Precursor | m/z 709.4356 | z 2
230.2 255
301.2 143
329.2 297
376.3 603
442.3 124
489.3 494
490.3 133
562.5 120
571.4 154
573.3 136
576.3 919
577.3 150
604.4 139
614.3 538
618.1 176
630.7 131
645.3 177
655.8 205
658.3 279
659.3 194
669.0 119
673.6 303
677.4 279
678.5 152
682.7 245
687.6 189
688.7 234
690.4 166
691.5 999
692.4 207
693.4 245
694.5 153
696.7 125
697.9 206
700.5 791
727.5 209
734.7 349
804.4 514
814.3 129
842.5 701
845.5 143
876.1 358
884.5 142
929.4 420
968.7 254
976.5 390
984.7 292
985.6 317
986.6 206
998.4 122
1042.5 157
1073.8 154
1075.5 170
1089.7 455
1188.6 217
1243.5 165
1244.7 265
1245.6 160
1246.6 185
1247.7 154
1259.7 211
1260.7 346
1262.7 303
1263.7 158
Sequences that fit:
1. [+229.1629]-VIGDLDTVK[+229.1629] (confident)
Elemental formula: C58[13C]8H114N12[15N]2O19 | Calculated monoisotopic mass: 1416.8594 Da | Explained intensity: 41% | From protein: E3 ubiquitin-protein ligase MIB2 (Mib2, Q8R516) | Location: 336-344 | Species: Mus musculus | Order not shown by the fragments: G3-D4, T7-V8
Fragment annotation: 376.3: y1, 576.3: y3, 691.5: y4, 804.4: y5, 976.5: y7, 1089.7: y8, 329.2: b1, 442.3: b2, 614.3: b4, 727.5: b5, 842.5: b6, 1042.5: b8, 301.2: a1, 700.5: prec-18(2+), 577.3: y3+i, 692.4: y4+i

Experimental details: Source organism: Mus musculus. Proteolytic enzyme: trypsin. Tandem mass spectra were obtained on Orbitrap Fusion Lumos by means of CID fragmentation. Fragment masses are of low resolution, good to about 0.5 m/z.